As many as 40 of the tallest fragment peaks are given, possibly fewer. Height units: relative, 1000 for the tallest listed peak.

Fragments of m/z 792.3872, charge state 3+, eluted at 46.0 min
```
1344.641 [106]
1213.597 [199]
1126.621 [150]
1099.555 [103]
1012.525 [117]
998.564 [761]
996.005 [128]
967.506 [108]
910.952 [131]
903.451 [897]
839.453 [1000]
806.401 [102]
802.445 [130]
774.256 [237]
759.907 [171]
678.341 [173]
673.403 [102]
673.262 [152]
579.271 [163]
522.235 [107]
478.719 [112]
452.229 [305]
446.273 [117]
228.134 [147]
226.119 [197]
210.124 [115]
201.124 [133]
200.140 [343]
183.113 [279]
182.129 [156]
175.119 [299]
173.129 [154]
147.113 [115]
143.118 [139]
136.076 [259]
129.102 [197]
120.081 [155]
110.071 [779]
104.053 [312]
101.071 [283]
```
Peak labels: y1 +R (175.119), y4 +AM(ox)W (579.271), y5 +V (678.341), y6 +Q (806.401), y7 +P (903.451), y7++ (452.229), b10 (1012.525), b11 +S (1099.555), b12 +N (1213.597), b13 +M (1344.641), y7-CH4SO (839.453), y8-CH4SO (967.506), a2 (101.071), SL-CO internal (173.129), SL-H2O internal (183.113), QV-CO internal (200.140), SL internal (201.124), QP internal (226.119), QV internal (228.134), imm(M) (104.053), imm(H) (110.071), imm(Y) (136.076)
Possible peptides:
  AGLGYVHNSLSNMQPQVAM(ox)WR, probability 90%
Error: +3.7 ppm; Backbone bonds with an ion: 9 of 20; Observed mass: 2374.140 Da

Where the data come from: Digestion was done with trypsin. How were the ions fragmented? By HCD.